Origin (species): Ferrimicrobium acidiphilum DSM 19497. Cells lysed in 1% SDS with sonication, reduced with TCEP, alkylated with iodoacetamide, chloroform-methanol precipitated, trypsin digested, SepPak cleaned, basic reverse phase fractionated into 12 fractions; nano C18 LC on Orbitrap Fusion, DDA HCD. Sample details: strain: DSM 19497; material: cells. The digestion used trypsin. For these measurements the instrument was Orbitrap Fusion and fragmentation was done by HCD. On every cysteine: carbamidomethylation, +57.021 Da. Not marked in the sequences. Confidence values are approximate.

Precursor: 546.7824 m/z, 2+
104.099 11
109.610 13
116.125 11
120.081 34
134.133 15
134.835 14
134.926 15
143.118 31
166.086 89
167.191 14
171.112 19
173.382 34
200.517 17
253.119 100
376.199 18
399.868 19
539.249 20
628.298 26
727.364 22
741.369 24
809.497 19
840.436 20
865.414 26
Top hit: AVSGPTDVLSF
How sure: 99%
Alternative assignments: n/a
Modified residues: none
Theoretical neutral mass: 1091.5499 Da
Mass error: +0.3 ppm
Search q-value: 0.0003
Protein: Endoribonuclease YbeY (ybeY, A0A0D8FUP2)
Location: 62-72
Precursor neutral mass: 1091.550 Da
Explained peaks: 166.086 y1; 253.119 y2; 171.112 b2; 628.298 b7; 727.364 b8; 840.436 b9; 143.118 a2; 120.081 imm F